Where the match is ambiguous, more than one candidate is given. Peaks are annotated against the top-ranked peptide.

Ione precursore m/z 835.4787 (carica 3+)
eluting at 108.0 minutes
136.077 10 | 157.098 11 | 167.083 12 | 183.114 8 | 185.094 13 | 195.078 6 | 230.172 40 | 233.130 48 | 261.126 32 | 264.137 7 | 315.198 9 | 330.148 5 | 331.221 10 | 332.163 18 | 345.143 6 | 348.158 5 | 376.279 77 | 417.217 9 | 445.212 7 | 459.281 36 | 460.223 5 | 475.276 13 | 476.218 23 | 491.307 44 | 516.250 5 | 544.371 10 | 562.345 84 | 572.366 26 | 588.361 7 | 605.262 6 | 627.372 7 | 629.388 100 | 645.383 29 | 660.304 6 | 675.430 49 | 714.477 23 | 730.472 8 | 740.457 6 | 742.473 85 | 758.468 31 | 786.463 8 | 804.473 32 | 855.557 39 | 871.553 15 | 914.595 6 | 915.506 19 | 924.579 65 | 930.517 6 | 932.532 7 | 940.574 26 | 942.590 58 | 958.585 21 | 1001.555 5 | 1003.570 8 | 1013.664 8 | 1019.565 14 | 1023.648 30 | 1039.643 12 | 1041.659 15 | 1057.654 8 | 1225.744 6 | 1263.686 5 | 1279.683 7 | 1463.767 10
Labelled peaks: {"136.077": "immonium Y", "157.098": "internal PS-CO", "167.083": "internal PS-H2O", "185.094": "internal PS", "230.172": "intact tag", "331.221": "b1", "348.158": "internal P(ox)YA", "376.279": "y1", "459.281": "b2", "476.218": "internal P(ox)YAQ", "491.307": "y2", "544.371": "a3", "562.345": "y3", "572.366": "b3", "605.262": "internal P(ox)YAQE", "629.388": "b4", "660.304": "internal PSP(ox)YAQ", "675.430": "y4", "714.477": "a5", "742.473": "b5", "786.463": "y5-H2O", "804.473": "y5", "855.557": "b6", "914.595": "a7", "915.506": "y6-NH3", "924.579": "b7-H2O", "932.532": "y6", "942.590": "b7", "1003.570": "y7", "1013.664": "a8", "1023.648": "b8-H2O", "1041.659": "b8", "1225.744": "b10", "1279.683": "y9", "1463.767": "y11"}
Best hit: (tmt)-TQIGIISVPSP(ox)YAQEIADK(tmt)
P(correct): 0.55
Next best: (tmt)-TQIGIISVP(ox)SPYAQEIADK(tmt) (prob. 0.05)
Precursor neutral mass: 2503.414 Da

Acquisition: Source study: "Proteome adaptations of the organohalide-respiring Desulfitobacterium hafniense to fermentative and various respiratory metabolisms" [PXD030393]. Species: Desulfitobacterium hafniense DCB-2. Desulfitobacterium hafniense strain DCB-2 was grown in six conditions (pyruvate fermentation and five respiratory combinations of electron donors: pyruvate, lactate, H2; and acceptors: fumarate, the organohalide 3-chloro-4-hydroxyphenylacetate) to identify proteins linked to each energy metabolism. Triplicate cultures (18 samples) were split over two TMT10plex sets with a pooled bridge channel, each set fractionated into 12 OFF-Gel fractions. Cleaved with trypsin. Instrument: Orbitrap Fusion Lumos; fragmentation: HCD.